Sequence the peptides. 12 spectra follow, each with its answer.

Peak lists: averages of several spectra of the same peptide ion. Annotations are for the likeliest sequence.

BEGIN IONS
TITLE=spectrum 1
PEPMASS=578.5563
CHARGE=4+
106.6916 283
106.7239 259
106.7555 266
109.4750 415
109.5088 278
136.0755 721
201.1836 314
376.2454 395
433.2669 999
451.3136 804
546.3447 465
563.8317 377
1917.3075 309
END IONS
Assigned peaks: 451.31 y1, 376.25 b1, 433.27 b2, 546.34 b3, 136.08 imm(Y)
Possible identities:
1) (itraq8)-AGIFGNMQNMYETVK(itraq8)	good, 90%
Modifications: an iTRAQ 8-plex tag on the N-terminus and an iTRAQ 8-plex tag on K15
Stretches of unproven order: F4-V14

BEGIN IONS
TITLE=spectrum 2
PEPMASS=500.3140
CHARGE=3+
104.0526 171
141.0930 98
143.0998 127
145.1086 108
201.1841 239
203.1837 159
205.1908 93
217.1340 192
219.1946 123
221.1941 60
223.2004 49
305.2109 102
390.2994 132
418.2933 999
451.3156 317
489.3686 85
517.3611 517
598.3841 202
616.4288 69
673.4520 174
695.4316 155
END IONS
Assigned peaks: 451.32 y1, 598.38 y2, 695.43 y3, 418.29 b1, 517.36 b2, 616.43 b3, 673.45 b4, 390.30 a1, 489.37 a2, 104.05 imm(M), 305.21 whole tag
Possible identities:
1) (itraq8)-LVVGMPFK(itraq8)	firm, 99%
Modifications: an iTRAQ 8-plex tag on the N-terminus and an iTRAQ 8-plex tag on K8
Stretches of unproven order: none

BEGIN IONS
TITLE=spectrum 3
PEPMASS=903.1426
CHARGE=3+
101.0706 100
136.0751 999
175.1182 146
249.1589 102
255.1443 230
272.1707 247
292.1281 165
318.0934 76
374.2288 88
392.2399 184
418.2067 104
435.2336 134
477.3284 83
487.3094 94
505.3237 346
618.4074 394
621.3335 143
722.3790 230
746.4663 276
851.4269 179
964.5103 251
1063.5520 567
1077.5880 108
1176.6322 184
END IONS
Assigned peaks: 175.12 y1, 272.17 y2, 435.23 y3, 621.33 y5, 722.38 y6, 851.43 y7, 964.51 y8, 1077.59 y9, 392.24 b1, 505.32 b2, 618.41 b3, 746.47 b4, 1063.55 b7, 1176.63 b8, 255.14 y2-NH3, 418.21 y3-NH3, 487.31 b2-H2O, 477.33 a2, 292.13 int. YQ, 318.09 int. SDD, 101.07 imm(Q), 136.08 imm(Y)
Possible identities:
1) (itraq8)-SLLQSDDLYQYILETSVYPR	firm, 99%
Modifications: an iTRAQ 8-plex tag on the N-terminus
Stretches of unproven order: S5-D7, Y9-Y11, S16-V17

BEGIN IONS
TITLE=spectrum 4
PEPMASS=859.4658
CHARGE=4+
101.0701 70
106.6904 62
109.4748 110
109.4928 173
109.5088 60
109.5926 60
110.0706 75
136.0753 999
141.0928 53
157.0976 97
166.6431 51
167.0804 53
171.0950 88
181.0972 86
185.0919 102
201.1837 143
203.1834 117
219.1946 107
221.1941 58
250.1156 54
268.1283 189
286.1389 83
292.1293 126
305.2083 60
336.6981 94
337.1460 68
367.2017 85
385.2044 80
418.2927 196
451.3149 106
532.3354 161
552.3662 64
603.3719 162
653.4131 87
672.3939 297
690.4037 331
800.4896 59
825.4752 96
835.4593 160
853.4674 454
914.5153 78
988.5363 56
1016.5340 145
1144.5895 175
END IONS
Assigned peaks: 451.31 y1, 552.37 y2, 653.41 y3, 800.49 y4, 914.52 y5, 418.29 b1, 532.34 b2, 603.37 b3, 690.40 b4, 853.47 b5, 1016.53 b6, 1144.59 b7, 672.39 b4-H2O, 835.46 b5-H2O, 825.48 a5, 988.54 a6, 157.10 int. VG, 167.08 int. SP-H2O, 185.09 int. SP, 268.13 int. PST-H2O, 286.14 int. PST, 292.13 int. YQ, 385.20 int. PSTV, 101.07 imm(Q), 110.07 imm(H), 136.08 imm(Y), 305.21 whole tag
Possible identities:
1) (itraq8)-LNASYYQIVSPSTVVGAEISHNFTTK(itraq8)	good, 90%
Modifications: an iTRAQ 8-plex tag on the N-terminus and an iTRAQ 8-plex tag on K26
Stretches of unproven order: I8-H21

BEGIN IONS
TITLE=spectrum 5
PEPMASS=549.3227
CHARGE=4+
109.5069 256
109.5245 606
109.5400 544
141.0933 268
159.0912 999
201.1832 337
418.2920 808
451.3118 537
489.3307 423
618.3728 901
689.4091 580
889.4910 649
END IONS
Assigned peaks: 451.31 y1, 418.29 b1, 489.33 b2, 618.37 b3, 689.41 b4, 889.49 b6, 159.09 imm(W)
Possible identities:
1) (itraq8)-LAEAAELVSQLWGAK(itraq8)	good, 90%
Modifications: an iTRAQ 8-plex tag on the N-terminus and an iTRAQ 8-plex tag on K15
Stretches of unproven order: A5-E6, L7-A14

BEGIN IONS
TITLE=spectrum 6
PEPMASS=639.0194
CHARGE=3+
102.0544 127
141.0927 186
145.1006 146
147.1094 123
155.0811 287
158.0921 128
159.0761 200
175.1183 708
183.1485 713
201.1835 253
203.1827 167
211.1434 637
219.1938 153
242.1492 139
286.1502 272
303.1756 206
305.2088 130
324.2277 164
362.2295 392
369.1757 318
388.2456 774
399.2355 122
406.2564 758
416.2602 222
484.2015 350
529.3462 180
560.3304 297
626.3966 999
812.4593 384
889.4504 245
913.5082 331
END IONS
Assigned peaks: 175.12 y1, 303.18 y2, 416.26 y3, 529.35 y4, 626.40 y5, 812.46 y7, 913.51 y8, 406.26 b1, 560.33 b3, 889.45 b6, 158.09 y1-NH3, 286.15 y2-NH3, 399.24 y3-NH3, 155.08 int. PG, 159.08 int. TG, 183.15 int. PL-CO, 211.14 int. PL, 242.15 int. IQ, 324.23 int. PLI, 369.18 int. PGVD, 484.20 int. PGVDD, 102.05 imm(E), 305.21 whole tag
Possible identities:
1) (itraq8)-TPGVDDITGEPLIQR	firm, 99%
Modifications: an iTRAQ 8-plex tag on the N-terminus
Stretches of unproven order: P2-G3, V4-D6, G9-E10

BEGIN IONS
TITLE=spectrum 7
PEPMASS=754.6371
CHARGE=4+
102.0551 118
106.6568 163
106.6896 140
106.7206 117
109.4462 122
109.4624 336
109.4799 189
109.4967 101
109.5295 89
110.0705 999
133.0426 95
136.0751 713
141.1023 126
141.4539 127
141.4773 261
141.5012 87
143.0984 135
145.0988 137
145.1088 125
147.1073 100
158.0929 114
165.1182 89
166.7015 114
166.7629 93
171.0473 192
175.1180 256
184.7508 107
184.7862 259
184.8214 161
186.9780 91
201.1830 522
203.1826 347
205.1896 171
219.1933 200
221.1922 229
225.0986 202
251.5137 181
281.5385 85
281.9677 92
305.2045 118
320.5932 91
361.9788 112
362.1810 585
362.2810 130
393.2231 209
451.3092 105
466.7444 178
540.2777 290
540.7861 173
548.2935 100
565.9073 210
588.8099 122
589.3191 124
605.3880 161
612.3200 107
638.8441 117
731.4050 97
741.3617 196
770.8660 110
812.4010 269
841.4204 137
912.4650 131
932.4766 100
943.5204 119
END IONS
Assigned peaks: 175.12 y1, 393.22 y3, 841.42 y7, 912.47 y8, 612.32 b3, 741.36 b4, 812.40 b5, 770.87 b11++, 158.09 y1-NH3, 589.32 y5-H2O, 102.06 imm(E), 110.07 imm(H), 136.08 imm(Y)
Possible identities:
1) (itraq8)-SGYEAYQVSHNLLLSHAYAVDAFR	good, 90%
Modifications: an iTRAQ 8-plex tag on the N-terminus
Stretches of unproven order: S1-Y3, Y6-N11, L12-H16, Y18-D21, A22-F23

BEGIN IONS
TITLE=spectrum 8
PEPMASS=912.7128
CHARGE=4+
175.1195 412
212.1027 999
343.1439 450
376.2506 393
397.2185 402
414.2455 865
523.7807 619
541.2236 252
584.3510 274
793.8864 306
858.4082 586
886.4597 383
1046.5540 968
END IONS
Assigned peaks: 175.12 y1, 414.25 y4, 584.35 y6, 886.46 y9, 376.25 b1, 1046.55 b7, 523.78 b7++, 793.89 b12++, 858.41 b13++, 397.22 y4-NH3, 212.10 int. PN, 343.14 int. PNM, 541.22 int. PAQED
Possible identities:
1) (itraq8)-AHTFLGDPAQEDEIFPNMLLFAAAC(cam)GIPAAR	good, 90%
Modifications: an iTRAQ 8-plex tag on the N-terminus and carbamidomethylation on C25
Stretches of unproven order: H2-D7, P8-D12, I14-A22, A23-C25, G26-I27, P28-A30

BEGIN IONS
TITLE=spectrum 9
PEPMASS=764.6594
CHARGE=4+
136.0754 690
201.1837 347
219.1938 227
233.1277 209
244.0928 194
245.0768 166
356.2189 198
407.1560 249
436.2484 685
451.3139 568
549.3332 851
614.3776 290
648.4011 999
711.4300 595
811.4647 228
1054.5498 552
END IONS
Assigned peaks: 451.31 y1, 614.38 y2, 711.43 y3, 356.22 y3++, 436.25 b1, 549.33 b2, 648.40 b3, 811.46 b4, 1054.55 b6, 244.09 int. QD, 245.08 int. DE, 407.16 int. YQD, 136.08 imm(Y)
Possible identities:
1) (itraq8)-MLVYQDLLTGDELLSDSFPYK(itraq8)	good, 90%
Modifications: an iTRAQ 8-plex tag on the N-terminus and an iTRAQ 8-plex tag on K21
Stretches of unproven order: Q5-D6, L7-F18

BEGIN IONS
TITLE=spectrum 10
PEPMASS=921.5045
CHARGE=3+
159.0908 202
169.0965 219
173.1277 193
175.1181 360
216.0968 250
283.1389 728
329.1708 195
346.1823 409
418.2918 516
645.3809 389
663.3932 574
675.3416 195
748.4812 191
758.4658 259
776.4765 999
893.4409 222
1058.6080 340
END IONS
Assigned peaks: 175.12 y1, 346.18 y3, 675.34 y6, 893.44 y8, 418.29 b1, 663.39 b4, 776.48 b5, 1058.61 b8, 329.17 y6-H2O++, 645.38 b4-H2O, 758.47 b5-H2O, 748.48 a5, 169.10 int. PA, 216.10 int. SQ, 283.14 int. PAN
Possible identities:
1) (itraq8)-LSGTLPANIGALSQLEAFSLEGNR	good, 90%
Modifications: an iTRAQ 8-plex tag on the N-terminus
Stretches of unproven order: S2-T4, P6-N8, I9-E16, A17-F18, S19-E21, G22-N23

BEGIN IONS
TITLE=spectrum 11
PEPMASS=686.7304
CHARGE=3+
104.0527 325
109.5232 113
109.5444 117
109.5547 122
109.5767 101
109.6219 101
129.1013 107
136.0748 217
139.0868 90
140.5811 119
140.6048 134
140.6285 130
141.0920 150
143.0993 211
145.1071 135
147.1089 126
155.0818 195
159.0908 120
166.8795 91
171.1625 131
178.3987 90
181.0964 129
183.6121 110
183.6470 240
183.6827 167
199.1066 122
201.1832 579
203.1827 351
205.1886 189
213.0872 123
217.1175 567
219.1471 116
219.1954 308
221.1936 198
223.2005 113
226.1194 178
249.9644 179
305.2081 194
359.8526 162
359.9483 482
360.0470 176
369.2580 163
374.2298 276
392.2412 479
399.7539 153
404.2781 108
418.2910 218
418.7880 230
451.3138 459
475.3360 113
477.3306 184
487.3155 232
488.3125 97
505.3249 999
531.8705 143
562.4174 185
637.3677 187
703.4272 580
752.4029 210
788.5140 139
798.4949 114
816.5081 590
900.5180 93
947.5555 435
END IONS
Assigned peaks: 451.31 y1, 752.40 y4, 392.24 b1, 505.32 b2, 703.43 b4, 816.51 b5, 947.56 b6, 487.32 b2-H2O, 798.49 b5-H2O, 477.33 a2, 788.51 a5, 104.05 imm(M), 305.21 whole tag, 488.31 b2-H2O 13C
Possible identities:
1) (itraq8)-SIPTIMIFVN(deam)GEK(itraq8)	firm, 99%
Modifications: an iTRAQ 8-plex tag on the N-terminus, deamidation on N10 and an iTRAQ 8-plex tag on K13
Stretches of unproven order: P3-T4, I7-V9, N10-E12

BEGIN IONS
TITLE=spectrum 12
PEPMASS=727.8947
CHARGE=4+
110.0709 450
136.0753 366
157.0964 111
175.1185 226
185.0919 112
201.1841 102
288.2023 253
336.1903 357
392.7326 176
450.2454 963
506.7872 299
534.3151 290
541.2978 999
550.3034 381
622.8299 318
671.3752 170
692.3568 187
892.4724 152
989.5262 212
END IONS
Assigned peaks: 175.12 y1, 288.20 y2, 692.36 y6, 892.47 y8, 989.53 y9, 534.32 b2, 671.38 b3, 336.19 b3++, 392.73 b4++, 450.25 b5++, 506.79 b6++, 550.30 b7++, 541.30 b7-H2O++, 622.83 b8-H2O++, 157.10 int. VG, 185.09 int. PS, 110.07 imm(H), 136.08 imm(Y)
Possible identities:
1) (itraq8)-TQHLDLSYLLSSVGTPSLSSTEIR	good, 90%
Modifications: an iTRAQ 8-plex tag on the N-terminus
Stretches of unproven order: T1-Q2, Y8-T15, S17-L18, S19-E22

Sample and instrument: Taxon: Arabidopsis thaliana. Ions fragmented via HCD.